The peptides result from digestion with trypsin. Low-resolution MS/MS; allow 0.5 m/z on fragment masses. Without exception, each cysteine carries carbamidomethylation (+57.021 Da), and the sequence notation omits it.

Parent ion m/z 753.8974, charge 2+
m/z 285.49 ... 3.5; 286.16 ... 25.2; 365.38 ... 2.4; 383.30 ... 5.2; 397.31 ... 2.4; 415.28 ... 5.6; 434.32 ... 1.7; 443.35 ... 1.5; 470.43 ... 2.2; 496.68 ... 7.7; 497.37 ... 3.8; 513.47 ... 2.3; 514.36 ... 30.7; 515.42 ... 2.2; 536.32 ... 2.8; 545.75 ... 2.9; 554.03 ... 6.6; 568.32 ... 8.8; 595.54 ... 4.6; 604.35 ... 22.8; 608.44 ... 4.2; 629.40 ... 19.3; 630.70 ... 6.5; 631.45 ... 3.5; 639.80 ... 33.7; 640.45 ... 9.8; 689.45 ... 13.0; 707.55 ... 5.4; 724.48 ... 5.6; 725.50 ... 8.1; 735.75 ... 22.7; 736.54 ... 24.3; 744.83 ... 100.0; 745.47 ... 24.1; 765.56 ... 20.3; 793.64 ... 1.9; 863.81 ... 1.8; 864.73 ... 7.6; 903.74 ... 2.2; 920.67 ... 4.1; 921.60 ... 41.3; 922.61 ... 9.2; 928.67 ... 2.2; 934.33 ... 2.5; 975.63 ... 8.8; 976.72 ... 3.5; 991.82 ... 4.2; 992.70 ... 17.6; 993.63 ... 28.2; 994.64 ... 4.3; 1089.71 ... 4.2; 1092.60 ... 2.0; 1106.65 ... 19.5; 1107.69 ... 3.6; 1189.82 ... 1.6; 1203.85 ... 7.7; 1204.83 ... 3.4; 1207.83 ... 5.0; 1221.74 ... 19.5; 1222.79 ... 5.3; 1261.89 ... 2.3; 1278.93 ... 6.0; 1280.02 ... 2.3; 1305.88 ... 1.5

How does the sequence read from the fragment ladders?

The precursor's neutral mass is 1505.780 Da, given m/z 753.8974 and charge 2+.

Reading from the C-terminal end, the y series starts at water plus a proton (19.018):
y ion 286.16: +267.14 = an unassigned stretch
y ion 415.28: +129.12 = E
y ion 514.36: +99.08 = V
y ion 629.40: +115.04 = D
y ion 765.56: +136.16 = an unassigned stretch
y ion 864.73: +99.17 = V
y ion 921.60: +56.87 = G
y ion 992.70: +71.10 = A
y ion 1106.65: +113.95 = N
y ion 1207.83: +101.18 = T
Last y ion to whole peptide (MH+): 298.96 = possibly L/I + W (order not shown)

Take a proton (1.007) as the start and read the b series from the N-terminus:
b ion 993.63: +992.62 = an unassigned stretch
b ion 1092.60: +98.97 = V
b ion 1221.74: +129.14 = E
Subtract the last b ion from the whole peptide (MH+, less water): 267.04 = an unassigned stretch

The steps fix <298.96>TNAGV<136.16>DVE<267.14>, where a mass stands for residues that they leave open.

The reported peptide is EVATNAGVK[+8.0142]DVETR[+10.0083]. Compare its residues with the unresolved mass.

298.96 = EVA (calculated 299.148)
136.16 = K[+8.0142] (calculated 136.109)
267.14 = TR[+10.0083] (calculated 267.157)
The whole peptide comes to 1505.780 Da, against 1505.780 measured.

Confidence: 0.99
Peak assignments: y2 at 286.16, b4-H2O at 383.30, y3-H2O at 397.31, y3 at 415.28, y4 at 514.36, y10++ at 554.03, b6-H2O at 568.32, y11++ at 604.35, y5 at 629.40, y12++ at 639.80, y13++ at 689.45, b8-H2O at 724.48, b8-NH3 at 725.50, parent-H2O++ at 744.83, y6 at 765.56, y7 at 864.73, y8-H2O at 903.74, y8 at 921.60, y8 13C at 922.61, b10-H2O or y9-NH3 at 975.63, y9 at 992.70, b10 at 993.63, b10 13C at 994.64, y10-NH3 at 1089.71, b11 at 1092.60, y10 at 1106.65, y10 13C at 1107.69, y11-H2O at 1189.82, b12-H2O at 1203.85, y11 at 1207.83, b12 at 1221.74, b12 13C at 1222.79